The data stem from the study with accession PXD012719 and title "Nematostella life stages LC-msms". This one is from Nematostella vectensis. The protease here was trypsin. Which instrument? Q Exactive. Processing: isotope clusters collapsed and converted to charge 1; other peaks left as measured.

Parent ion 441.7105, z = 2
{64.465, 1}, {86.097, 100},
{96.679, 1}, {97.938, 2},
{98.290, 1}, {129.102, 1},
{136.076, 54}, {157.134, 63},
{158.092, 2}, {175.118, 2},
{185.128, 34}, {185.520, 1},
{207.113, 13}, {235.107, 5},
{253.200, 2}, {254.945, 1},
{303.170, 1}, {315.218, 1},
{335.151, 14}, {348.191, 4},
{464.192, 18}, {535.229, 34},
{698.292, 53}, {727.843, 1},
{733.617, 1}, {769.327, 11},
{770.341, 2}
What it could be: {"LAYAEC[+57.0215]R": "99%"}
Modified residues: carbamidomethylation on C6 | Chemical formula: C37H59N11O12S | Explained intensity: 96% | Cleavages seen: 6 of 6 | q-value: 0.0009 | Observed mass: 881.406 Da | Specificity: one end was not made by the enzyme | Order taken from the database: none
Ions assigned: 86.097 -> immonium L/I; 157.134 -> a2; 136.076 -> immonium Y; 698.292 -> y5; 185.128 -> b2; 535.229 -> y4; 464.192 -> y3; 335.151 -> y2; 207.113 -> int. AY-CO; 769.327 -> y6; 235.107 -> int. AY; 348.191 -> b3; 175.118 -> y1; 158.092 -> y1-NH3